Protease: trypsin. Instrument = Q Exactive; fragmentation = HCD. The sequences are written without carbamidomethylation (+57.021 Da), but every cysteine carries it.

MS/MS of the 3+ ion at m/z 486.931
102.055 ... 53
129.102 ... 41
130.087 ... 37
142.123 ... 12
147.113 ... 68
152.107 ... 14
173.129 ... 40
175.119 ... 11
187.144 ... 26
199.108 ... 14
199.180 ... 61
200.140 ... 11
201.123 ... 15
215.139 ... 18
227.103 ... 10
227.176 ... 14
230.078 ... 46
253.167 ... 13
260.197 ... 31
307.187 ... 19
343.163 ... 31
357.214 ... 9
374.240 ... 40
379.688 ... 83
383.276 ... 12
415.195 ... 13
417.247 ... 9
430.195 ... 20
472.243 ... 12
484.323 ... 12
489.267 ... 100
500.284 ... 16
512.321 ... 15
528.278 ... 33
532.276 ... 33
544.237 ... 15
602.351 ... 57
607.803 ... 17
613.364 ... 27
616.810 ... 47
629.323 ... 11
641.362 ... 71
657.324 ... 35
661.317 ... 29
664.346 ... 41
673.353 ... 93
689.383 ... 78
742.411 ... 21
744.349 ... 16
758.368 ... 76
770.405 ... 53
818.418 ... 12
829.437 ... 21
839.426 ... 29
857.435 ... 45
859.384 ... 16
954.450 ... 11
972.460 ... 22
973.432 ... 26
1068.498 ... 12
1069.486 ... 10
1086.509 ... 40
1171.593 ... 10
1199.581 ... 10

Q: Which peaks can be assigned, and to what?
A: 102.055 = immonium E, 129.102 = y1-H2O, 130.087 = y1-NH3, 147.113 = y1, 173.129 = internal SL-CO, 199.180 = a2, 201.123 = internal SL, 227.176 = b2, 230.078 = internal DN, 260.197 = y2, 343.163 = internal LDN, 357.214 = y3-NH3, 374.240 = y3, 383.276 = b3, 415.195 = internal REE, 430.195 = internal SLDN, 472.243 = y4-NH3, 484.323 = a4, 489.267 = y4, 512.321 = b4, 528.278 = internal LREE, 544.237 = internal REEE, 602.351 = y5, 607.803 = y10-H2O^2, 613.364 = a5, 616.810 = y10^2, 641.362 = b5, 664.346 = y11-H2O^2, 673.353 = y11^2, 689.383 = y6, 742.411 = a6, 770.405 = b6, 818.418 = y7, 829.437 = a7, 839.426 = b7-H2O, 857.435 = b7, 1171.593 = a10, 1199.581 = b10

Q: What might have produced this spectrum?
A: LLREEESLDNIK
Estimated probability: 99%
Another precursor seems to contribute: LTPEDIER, charge 2, m/z 486.75; its peaks: 175.119 = y1, 215.139 = b2, 417.247 = y3, 532.276 = y4, 661.317 = y5, 758.368 = y6